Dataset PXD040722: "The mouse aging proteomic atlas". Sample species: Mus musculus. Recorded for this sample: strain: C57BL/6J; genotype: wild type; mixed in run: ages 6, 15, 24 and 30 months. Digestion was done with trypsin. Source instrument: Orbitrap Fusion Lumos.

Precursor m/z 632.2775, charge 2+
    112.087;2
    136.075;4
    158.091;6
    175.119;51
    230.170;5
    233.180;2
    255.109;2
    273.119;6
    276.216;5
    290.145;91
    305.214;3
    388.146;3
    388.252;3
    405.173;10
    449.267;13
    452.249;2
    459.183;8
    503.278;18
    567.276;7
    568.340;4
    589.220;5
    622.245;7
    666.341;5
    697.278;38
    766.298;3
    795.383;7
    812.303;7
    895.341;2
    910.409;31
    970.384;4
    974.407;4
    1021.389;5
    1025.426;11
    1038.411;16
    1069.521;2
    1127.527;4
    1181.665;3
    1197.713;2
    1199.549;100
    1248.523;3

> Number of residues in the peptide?
A total of 7 residues.

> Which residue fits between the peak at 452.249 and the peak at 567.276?
The step is 115.027; aspartate (D) has residue mass 115.027 and matches it.

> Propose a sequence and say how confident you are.
(tmtpro)-M(ox)DYEDDR [0.99]

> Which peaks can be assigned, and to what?
112.087,Imm-R-NH3
136.075,Imm-Y
158.091,y_1-NH3
175.119,y_1
273.119,y_2-NH3
290.145,y_2
305.214,cleaved tag
388.146,y_3-NH3
405.173,y_3
452.249,b_1
503.278,b_2-CH4SO
567.276,b_2
666.341,b_3-CH4SO
697.278,y_5
795.383,b_4-CH4SO
812.303,y_6
910.409,b_5-CH4SO
974.407,b_5

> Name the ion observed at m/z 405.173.
At m/z 405.173: y_3, corresponding to the last 3 residues (DDR), charge 1+.

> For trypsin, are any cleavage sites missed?
Zero.

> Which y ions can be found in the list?
y1, y2, y3, y5 and y6.

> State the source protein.
Matrin-3 (Matr3, Q8K310), residues 217 to 223; it is shared, with other genes numbering 1.